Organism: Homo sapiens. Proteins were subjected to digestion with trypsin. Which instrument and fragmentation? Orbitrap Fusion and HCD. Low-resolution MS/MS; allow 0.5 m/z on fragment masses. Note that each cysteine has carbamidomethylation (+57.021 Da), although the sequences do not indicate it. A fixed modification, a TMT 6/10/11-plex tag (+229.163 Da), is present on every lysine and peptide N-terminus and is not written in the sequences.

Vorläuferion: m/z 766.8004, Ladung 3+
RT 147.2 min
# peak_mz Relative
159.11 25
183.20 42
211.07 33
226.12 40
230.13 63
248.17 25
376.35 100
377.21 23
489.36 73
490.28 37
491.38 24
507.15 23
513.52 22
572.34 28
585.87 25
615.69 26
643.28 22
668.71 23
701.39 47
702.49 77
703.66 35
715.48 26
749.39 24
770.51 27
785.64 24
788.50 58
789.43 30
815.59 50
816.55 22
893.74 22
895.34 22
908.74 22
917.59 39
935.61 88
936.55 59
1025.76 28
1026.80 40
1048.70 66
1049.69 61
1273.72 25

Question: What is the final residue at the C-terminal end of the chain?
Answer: K, lysine.

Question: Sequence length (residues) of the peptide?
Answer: Peptide length = 16 residues.

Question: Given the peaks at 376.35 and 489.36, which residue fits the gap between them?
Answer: The two peaks differ by 113.01; this matches leucine or isoleucine (L/I), residue mass 113.08.

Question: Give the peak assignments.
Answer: 376.35 = y1+, 489.36 = y2+, 702.49 = y4+, 815.59 = y5+, 1025.76 = y7+, 513.52 = y7++, 572.34 = b3+, 701.39 = b4+, 788.50 = b5+, 935.61 = b6+, 1048.70 = b7+, 1273.72 = b9+, 770.51 = b5-H2O+, 377.21 = y1+ iso1, 703.66 = y4+ iso1, 789.43 = b5+ iso1, 816.55 = y5+ iso1, 936.55 = b6+ iso1

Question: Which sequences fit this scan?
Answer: QTLESFIPQPLINVIK
Certainty: 0.99